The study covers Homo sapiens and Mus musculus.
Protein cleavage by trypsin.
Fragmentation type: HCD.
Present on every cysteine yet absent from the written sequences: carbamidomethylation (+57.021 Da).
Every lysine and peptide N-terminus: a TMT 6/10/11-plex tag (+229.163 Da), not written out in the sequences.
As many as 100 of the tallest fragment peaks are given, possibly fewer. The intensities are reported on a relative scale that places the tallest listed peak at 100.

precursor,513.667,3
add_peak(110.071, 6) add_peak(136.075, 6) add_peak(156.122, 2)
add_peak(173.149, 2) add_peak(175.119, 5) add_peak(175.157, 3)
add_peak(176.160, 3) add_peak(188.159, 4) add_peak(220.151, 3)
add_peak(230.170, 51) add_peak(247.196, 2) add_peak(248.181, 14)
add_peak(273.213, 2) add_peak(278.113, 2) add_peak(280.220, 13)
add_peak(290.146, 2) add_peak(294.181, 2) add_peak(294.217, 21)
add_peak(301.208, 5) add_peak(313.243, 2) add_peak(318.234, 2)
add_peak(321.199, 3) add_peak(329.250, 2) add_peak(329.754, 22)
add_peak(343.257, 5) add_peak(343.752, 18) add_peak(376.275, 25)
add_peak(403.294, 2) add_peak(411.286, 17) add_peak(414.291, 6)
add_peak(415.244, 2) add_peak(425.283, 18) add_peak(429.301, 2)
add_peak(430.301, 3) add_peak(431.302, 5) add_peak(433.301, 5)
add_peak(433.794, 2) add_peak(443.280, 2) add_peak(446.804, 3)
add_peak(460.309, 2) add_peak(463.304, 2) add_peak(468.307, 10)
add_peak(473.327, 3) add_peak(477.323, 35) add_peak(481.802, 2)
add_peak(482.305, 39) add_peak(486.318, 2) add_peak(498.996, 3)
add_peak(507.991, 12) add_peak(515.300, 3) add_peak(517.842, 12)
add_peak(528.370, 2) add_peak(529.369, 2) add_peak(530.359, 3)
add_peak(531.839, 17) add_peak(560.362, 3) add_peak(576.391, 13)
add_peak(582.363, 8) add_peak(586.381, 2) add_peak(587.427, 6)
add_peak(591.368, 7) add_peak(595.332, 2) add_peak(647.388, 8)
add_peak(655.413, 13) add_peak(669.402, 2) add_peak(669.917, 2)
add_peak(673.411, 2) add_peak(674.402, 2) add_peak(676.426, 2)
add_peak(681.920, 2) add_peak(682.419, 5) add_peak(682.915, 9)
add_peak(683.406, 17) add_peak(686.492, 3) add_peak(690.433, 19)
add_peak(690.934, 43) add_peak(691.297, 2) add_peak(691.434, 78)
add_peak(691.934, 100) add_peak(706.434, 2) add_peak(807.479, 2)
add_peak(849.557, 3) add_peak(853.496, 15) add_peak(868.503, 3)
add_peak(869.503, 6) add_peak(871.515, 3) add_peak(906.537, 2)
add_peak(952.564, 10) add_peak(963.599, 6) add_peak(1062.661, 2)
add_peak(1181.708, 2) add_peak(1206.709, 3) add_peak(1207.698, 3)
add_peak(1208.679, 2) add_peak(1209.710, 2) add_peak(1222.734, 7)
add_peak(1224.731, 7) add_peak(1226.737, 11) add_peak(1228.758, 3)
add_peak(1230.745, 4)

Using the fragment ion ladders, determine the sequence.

The precursor has m/z 513.667 and charge 3+, which gives a neutral mass of 1537.979 Da.

Starting from water plus a proton (19.018), the y series reads from the C-terminus:
y1 376.275: +357.257 = K(+229.16)
y2 477.323: +101.048 = T
y3 576.391: +99.068 = V
y4 690.433: +114.042 = N
y5 853.496: +163.063 = Y
y6 952.564: +99.068 = V
Step from the last y ion to MH+: 586.42 = K(+229.16) with the terminal +229.16

b ions: N-terminus first, starting mass one proton (1.007):
b1 587.427: +586.420 = K(+229.16) with the terminal +229.16
b2 686.492: +99.065 = V
b3 849.557: +163.065 = Y
b4 963.599: +114.042 = N
b5 1062.661: +99.062 = V
End of the b ladder to MH+ - H2O: 458.31 = possibly K(+229.16) + T (order not shown)

Answer: the peptide is KVYNVTK, with calculated mass 1537.980 Da.

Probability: 99%
Interpreted peaks: 376.28 = y1, 477.32 = y2, 576.39 = y3, 690.43 = y4, 853.50 = y5, 952.56 = y6, 587.43 = b1, 294.22 = b1²⁺, 686.49 = b2, 343.75 = b2²⁺, 849.56 = b3, 425.28 = b3²⁺, 963.60 = b4, 482.31 = b4²⁺, 1062.66 = b5, 531.84 = b5²⁺, 582.36 = b6²⁺, 673.41 = y4-NH3, 507.99 = precursor-NH3³⁺, 136.08 = immonium Y, 230.17 = tag ion